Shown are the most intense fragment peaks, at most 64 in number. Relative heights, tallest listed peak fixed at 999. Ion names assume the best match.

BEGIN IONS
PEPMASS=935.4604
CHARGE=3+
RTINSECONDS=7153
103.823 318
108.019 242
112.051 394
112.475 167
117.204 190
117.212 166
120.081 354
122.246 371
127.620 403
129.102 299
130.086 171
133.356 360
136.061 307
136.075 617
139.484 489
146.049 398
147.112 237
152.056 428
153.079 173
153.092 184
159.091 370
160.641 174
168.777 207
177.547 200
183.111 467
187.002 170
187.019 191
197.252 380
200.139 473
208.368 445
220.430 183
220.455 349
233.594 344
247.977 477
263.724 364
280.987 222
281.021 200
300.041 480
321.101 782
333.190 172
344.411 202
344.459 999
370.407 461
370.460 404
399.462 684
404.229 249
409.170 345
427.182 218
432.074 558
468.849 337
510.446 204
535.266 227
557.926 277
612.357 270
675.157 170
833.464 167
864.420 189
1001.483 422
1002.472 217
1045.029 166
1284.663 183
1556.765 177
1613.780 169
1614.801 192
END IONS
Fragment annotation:
| m/z | ion |
|---|---|
| 147.112 | y1 |
| 333.190 | y2 |
| 404.229 | y3 |
| 535.266 | y4 |
| 864.420 | y7 |
| 1001.483 | y8 |
| 1284.663 | y11 |
| 427.182 | b4 |
| 129.102 | y1-H2O |
| 130.086 | y1-NH3 |
| 409.170 | b4-H2O |
| 183.111 | a2 |
| 120.081 | imm. F |
| 136.075 | imm. Y |
| 159.091 | imm. W |
Best match: N[-17.0265]LTDYGAFVDLGGVDGLLHITDMAWK
Confidence in the match: 0.35
Measured neutral mass: 2803.359 Da

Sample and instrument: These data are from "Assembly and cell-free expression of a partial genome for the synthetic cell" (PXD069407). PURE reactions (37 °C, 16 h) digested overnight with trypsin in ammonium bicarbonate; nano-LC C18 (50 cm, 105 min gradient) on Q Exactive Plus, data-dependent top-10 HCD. Recorded for this sample: material: cell-free expression reaction (PURE system); time: 16 h at 37 °C; extract: tryptic digest. Peptides were produced with trypsin as the protease.